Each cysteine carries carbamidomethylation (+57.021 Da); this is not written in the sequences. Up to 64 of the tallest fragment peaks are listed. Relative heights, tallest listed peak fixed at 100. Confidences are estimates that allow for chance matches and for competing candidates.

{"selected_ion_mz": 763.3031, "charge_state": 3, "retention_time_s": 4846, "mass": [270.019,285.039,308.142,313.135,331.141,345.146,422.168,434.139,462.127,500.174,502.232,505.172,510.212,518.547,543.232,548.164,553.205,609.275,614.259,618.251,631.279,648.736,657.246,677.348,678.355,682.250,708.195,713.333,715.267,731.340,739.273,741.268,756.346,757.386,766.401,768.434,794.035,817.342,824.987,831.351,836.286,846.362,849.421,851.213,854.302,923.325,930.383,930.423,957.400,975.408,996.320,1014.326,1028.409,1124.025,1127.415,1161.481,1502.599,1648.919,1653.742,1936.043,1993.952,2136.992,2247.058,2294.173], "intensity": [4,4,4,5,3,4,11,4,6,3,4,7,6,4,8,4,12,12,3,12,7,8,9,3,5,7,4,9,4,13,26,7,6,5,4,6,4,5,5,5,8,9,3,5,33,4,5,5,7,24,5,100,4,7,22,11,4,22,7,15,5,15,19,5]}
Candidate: SQECLLDEWICDGEMDCK (99%)
Chemical formula: C92H142N24O36S4
Precursor error: -1.2 ppm
Cleavages seen: 13 of 17
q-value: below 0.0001
Neutral mass: 2286.887 Da
Order not fixed by the main ion series: S1-E3, D16-K18
Marked peaks:
* 1014.326 = y8
* 854.302 = y7
* 739.273 = y6
* 975.408 = b8
* 1127.415 = y9
* 731.340 = b6
* 618.251 = b5
* 553.205 = y4
* 422.168 = y3
* 1161.481 = b9
* 713.333 = b6-18
* 657.246 = y10^2+
* 846.362 = b7
* 648.736 = y10-17^2+
* 836.286 = y7-18
* 682.250 = y5
* 957.400 = b8-18
* 505.172 = b4
* 462.127 = int(CDGE)
* 996.320 = y8-18
* 345.146 = b3
* 1028.409 = y16-17^2+
* 502.232 = int(CLLD)

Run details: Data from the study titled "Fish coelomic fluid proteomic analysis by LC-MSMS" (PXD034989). The digest was prepared with trypsin. Instrument | timsTOF Pro.